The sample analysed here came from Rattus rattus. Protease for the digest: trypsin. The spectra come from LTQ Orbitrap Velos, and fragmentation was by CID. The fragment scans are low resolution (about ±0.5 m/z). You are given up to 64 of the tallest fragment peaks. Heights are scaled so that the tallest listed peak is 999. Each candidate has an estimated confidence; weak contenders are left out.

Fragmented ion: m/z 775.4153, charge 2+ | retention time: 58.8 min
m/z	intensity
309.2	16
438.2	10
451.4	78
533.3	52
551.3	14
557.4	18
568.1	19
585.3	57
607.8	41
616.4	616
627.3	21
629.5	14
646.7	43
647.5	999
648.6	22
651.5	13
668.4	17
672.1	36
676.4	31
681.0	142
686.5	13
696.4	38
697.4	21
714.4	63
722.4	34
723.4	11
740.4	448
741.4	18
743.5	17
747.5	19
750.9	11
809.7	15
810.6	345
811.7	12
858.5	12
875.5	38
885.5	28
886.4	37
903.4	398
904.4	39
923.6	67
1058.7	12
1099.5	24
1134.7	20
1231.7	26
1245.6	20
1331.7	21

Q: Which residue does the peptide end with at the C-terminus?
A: Lysine, symbol K.

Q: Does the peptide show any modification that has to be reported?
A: Yes, acetylation on the N-terminus, oxidation on M1 and an iTRAQ 8-plex tag on K10.

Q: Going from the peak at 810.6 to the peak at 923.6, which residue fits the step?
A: Delta = 113.0; match: leucine or isoleucine (L/I) (residue mass 113.1).

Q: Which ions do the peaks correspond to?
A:
451.4 y1
647.5 y3
810.6 y4
923.6 y5
1134.7 y7
1231.7 y8
616.4 y8^2
681.0 y9^2
627.3 b5
740.4 b6
903.4 b7
1099.5 b9
629.5 y3-18
672.1 y9-18^2
722.4 b6-18
885.5 b7-18
886.4 b7-17
875.5 a7
648.6 y3 M+1
741.4 b6 M+1
811.7 y4 M+1
904.4 b7 M+1

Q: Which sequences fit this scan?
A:
  [Acetyl]-M[Oxidation]EPPNLYPVK[iTRAQ8plex] (99%)

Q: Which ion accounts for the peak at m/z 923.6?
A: m/z 923.6 is identified as y5, representing the last 5 residues (LYPVK), charge 1+.